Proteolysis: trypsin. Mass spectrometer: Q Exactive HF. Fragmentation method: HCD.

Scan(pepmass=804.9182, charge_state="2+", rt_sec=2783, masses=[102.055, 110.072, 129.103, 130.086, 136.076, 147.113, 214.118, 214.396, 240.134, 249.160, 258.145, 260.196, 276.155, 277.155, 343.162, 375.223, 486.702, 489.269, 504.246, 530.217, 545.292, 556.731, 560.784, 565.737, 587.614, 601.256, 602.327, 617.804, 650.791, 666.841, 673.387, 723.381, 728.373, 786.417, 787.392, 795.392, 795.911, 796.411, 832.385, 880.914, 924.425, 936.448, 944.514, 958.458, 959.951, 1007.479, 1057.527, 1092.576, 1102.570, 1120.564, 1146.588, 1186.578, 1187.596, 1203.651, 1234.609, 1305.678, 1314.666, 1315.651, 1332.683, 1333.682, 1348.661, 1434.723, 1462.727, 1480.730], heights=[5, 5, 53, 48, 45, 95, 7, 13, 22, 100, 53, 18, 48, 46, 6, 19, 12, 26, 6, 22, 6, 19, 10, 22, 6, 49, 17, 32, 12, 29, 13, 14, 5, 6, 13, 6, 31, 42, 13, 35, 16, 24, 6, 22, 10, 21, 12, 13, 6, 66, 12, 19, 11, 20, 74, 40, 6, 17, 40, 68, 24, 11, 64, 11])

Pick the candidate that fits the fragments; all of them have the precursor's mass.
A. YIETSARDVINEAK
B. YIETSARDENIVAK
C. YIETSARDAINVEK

C fits best. Number of matched b and y ions: 12 for A, 12 for B and 22 for C.

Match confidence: high, 99%
Explained peaks: 147.113: y1 | 276.155: y2 | 375.223: y3 | 489.269: y4 | 673.387: y6 | 944.514: y8 | 1102.570: y10 | 1203.651: y11 | 602.327: y11²⁺ | 1332.683: y12 | 666.841: y12²⁺ | 723.381: y13²⁺ | 277.155: b2 | 936.448: b8 | 1007.479: b9 | 504.246: b9²⁺ | 1120.564: b10 | 560.784: b10²⁺ | 1234.609: b11 | 617.804: b11²⁺ | 1333.682: b12 | 1462.727: b13 | 129.103: y1-H2O | 130.086: y1-NH3 | 258.145: y2-H2O | 1314.666: y12-H2O | 1315.651: b12-H2O | 249.160: a2 | 1092.576: a10 | 1305.678: a12 | 1434.723: a13 | 795.911: precursor-H2O²⁺ | 796.411: precursor-NH3²⁺ | 214.118: internal-NV | 343.162: internal-NVE | 102.055: immonium E | 136.076: immonium Y